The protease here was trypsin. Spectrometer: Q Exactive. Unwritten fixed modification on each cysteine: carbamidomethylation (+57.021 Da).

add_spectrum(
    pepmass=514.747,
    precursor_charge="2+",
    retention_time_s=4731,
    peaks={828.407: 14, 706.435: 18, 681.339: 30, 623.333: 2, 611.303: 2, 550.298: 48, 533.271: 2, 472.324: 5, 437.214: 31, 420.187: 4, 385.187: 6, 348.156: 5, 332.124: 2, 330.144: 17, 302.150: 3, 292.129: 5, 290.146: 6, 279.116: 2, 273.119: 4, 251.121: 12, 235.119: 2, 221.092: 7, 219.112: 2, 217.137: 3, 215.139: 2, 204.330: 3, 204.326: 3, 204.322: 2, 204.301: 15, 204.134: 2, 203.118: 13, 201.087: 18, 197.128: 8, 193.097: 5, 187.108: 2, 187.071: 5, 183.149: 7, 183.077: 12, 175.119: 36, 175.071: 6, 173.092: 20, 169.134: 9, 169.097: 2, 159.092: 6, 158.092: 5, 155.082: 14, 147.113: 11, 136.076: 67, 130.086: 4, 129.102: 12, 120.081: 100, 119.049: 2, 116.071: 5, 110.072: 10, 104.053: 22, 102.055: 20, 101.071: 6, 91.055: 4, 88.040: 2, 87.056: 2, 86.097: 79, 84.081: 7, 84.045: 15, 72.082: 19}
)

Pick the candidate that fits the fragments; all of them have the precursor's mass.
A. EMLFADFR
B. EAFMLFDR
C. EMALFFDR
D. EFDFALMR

EAFMLFDR (B). Count the b and y ions that match: 2 for A, 8 for B, 4 for C and 1 for D.

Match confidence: secure, 99%
Identified fragments: 175.119 [y(1)+], 290.146 [y(2)+], 437.214 [y(3)+], 550.298 [y(4)+], 681.339 [y(5)+], 828.407 [y(6)+], 201.087 [b(2)+], 348.156 [b(3)+], 158.092 [y(1)-NH3+], 273.119 [y(2)-NH3+], 420.187 [y(3)-NH3+], 533.271 [y(4)-NH3+], 183.077 [b(2)-H2O+], 330.144 [b(3)-H2O+], 102.055 [a(1)+], 173.092 [a(2)+], 219.112 [AF internal], 251.121 [FM-CO internal], 279.116 [FM internal], 84.045 [immonium E-H2O], 86.097 [immonium L/I], 88.040 [immonium D], 104.053 [immonium M], 120.081 [immonium F]